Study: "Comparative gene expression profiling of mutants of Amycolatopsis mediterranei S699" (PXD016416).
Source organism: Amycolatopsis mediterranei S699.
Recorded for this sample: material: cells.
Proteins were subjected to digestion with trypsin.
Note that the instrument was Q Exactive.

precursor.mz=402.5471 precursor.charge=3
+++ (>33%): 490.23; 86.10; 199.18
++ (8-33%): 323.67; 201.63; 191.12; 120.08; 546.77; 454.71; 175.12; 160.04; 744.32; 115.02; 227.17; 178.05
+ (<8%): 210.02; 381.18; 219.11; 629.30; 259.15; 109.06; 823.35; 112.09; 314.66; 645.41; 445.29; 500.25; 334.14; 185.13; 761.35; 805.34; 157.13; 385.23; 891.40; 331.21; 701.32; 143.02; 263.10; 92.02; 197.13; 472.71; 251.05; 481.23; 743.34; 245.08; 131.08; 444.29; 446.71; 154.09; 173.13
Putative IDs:
- LIAFDEDARR (0.99)
Modifications: none | Error: -0.5 ppm | Bond coverage: 8 of 9 | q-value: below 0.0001 | Protein match: Chaperonin GroEL (groEL, A0A9R0UDX7) | Species: Amycolatopsis mediterranei | Order not shown by the fragments: A8-R9
Peak labels: 175.12 (y1 +R), 201.63 (y3(2+) +AR), 259.15 (y4(2+) +D), 323.67 (y5(2+) +E), 761.35 (y6 +D), 381.18 (y6(2+)), 454.71 (y7(2+) +F), 490.23 (y8(2+) +A), 546.77 (y9(2+) +I), 227.17 (b2 +LI), 385.23 (y3-NH3), 500.25 (y4-NH3), 629.30 (y5-NH3), 314.66 (y5-H2O(2+)), 743.34 (y6-H2O), 744.32 (y6-NH3), 891.40 (y7-NH3), 481.23 (y8-H2O(2+)), 199.18 (a2), 157.13 (internal IA-CO), 185.13 (internal IA), 191.12 (internal AF-CO), 219.11 (internal AF), 245.08 (internal DE), 263.10 (internal FD), 334.14 (internal AFD), 86.10 (immonium L/I), 112.09 (immonium R-NH3), 120.08 (immonium F)